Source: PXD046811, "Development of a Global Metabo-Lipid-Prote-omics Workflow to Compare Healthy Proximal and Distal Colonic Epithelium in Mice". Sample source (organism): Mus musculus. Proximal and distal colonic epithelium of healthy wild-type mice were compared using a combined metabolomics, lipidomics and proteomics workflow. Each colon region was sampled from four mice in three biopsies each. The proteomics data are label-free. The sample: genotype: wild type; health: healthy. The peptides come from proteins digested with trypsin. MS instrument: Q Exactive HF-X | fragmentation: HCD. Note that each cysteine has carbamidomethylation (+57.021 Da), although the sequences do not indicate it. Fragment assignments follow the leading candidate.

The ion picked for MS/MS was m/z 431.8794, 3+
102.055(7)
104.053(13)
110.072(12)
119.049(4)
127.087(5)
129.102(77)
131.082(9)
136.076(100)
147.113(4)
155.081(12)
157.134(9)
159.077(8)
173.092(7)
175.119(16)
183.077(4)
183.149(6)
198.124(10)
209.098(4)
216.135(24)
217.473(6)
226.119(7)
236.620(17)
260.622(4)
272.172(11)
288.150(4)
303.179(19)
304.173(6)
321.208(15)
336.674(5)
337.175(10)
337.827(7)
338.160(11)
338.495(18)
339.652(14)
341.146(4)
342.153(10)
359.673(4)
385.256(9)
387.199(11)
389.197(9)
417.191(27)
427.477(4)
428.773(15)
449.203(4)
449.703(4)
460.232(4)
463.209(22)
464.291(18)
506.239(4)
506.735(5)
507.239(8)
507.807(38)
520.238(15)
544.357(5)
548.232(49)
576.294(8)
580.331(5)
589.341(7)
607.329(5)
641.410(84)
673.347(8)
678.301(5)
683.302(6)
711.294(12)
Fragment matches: [(175.12, "y1"), (303.18, "y2"), (463.21, "y3"), (576.29, "y4"), (673.35, "y5"), (337.18, "y5(2+)"), (359.67, "b6(2+)"), (102.06, "E immonium"), (136.08, "Y immonium")]
Best hit: YKEAEPLCQR (0.99)
Modifications: only the fixed ones
Precursor mass error: -1.5 ppm
Intensity explained: 22%
Backbone bonds with an ion: 5 of 9
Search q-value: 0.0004
From protein: Kinesin light chain 4 (Klc4, Q9DBS5)
Residues the ladder does not order: Y1-E5
Probably mixed in: MREMYSASKPLKGAR, 4+, precursor 431.98. Ions: b2 288.15, b3 417.19, y5 544.36, b4 548.23, y6 641.41, b5 711.29